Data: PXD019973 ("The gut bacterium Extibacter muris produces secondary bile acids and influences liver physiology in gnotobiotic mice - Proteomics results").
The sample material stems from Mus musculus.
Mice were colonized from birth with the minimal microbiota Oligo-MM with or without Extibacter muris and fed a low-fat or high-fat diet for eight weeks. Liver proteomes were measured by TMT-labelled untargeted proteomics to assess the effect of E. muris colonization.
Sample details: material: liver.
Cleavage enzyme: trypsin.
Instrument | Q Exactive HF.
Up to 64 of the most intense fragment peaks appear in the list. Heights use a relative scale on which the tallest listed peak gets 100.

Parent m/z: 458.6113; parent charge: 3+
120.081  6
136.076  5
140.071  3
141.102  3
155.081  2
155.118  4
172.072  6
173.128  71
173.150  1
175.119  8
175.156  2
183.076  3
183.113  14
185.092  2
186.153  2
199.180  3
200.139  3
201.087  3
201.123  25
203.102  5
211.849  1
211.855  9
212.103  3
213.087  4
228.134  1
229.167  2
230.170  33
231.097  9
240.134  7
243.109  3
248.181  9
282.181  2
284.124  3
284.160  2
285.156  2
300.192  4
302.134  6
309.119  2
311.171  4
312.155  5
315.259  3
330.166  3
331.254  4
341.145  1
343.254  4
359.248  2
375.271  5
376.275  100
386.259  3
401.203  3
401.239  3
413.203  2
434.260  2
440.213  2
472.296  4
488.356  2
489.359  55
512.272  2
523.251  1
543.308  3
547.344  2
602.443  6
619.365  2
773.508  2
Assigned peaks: 376.275 = y1; 489.359 = y2; 602.443 = y3; 773.508 = y5; 201.123 = b2; 300.192 = b3; 401.239 = b4; 359.248 = y1-NH3; 183.113 = b2-H2O; 282.181 = b3-H2O; 512.272 = b5-H2O; 173.128 = a2; 172.072 = internal-GN; 183.076 = internal-EA-H2O; 200.139 = internal-NL-CO; 201.087 = internal-EA; 203.102 = internal-TE-CO; 213.087 = internal-TE-H2O; 228.134 = internal-NL; 231.097 = internal-TE; 243.109 = internal-AGN; 284.124 = internal-TEA-H2O; 285.156 = internal-GNL; 302.134 = internal-TEA; 312.155 = internal-VTE-H2O; 330.166 = internal-VTE; 401.203 = internal-VTEA; 230.170 = intact tag
Possible sequences: {"TVVTEAGNLLK[TMT6plex]": "confident"}
Modifications: a TMT 6/10/11-plex tag on K11
Elemental formula: C58[13C]4H109N14[15N]O19
Calculated monoisotopic mass: 1372.8129 Da
Precursor error: -0.6 ppm
Explained intensity: 76%
Cleavages seen: 7 of 10
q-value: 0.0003
Species: Mus musculus